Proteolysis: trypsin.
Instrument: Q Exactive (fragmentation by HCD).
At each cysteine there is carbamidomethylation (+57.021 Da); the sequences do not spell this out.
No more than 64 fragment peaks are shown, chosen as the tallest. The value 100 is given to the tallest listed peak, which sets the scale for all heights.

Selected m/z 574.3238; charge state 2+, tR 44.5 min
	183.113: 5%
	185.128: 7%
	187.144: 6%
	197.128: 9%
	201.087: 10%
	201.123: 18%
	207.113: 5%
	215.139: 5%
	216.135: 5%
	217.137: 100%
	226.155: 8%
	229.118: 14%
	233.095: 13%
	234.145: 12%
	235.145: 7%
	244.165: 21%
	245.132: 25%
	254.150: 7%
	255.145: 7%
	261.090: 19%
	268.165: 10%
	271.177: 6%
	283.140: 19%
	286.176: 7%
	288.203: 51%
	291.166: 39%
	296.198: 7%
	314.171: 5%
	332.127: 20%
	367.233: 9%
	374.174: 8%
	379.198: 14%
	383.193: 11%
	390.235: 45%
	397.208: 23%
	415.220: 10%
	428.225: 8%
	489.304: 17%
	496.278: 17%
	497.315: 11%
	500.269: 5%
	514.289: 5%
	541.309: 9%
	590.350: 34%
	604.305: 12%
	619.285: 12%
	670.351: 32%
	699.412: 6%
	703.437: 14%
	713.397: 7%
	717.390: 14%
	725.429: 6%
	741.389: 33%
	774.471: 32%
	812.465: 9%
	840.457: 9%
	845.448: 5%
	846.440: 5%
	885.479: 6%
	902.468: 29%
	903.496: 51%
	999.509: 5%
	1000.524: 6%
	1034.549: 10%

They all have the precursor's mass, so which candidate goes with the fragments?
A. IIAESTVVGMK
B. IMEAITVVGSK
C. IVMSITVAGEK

IMEAITVVGSK, listed as B. Counting the matched b and y ions gives 2 for A, 10 for B and 1 for C.

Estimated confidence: 0.99
Interpreted peaks: {"y2": 234.15, "y3": 291.17, "y4": 390.24, "y5": 489.30, "y6": 590.35, "y7": 703.44, "y8": 774.47, "y10": 1034.55, "b2": 245.13, "b3": 374.17, "y2-H2O": 216.14, "a2": 217.14, "internal AIT-H2O": 268.17, "internal AIT": 286.18, "internal EAI": 314.17, "internal MEA": 332.13, "internal EAIT": 415.22}
Further peaks fit a co-eluting peptide: FPGQLNSDLR (2+), giving y2 288.20, y5 604.31, y6 717.39, y7 845.45, y8 902.47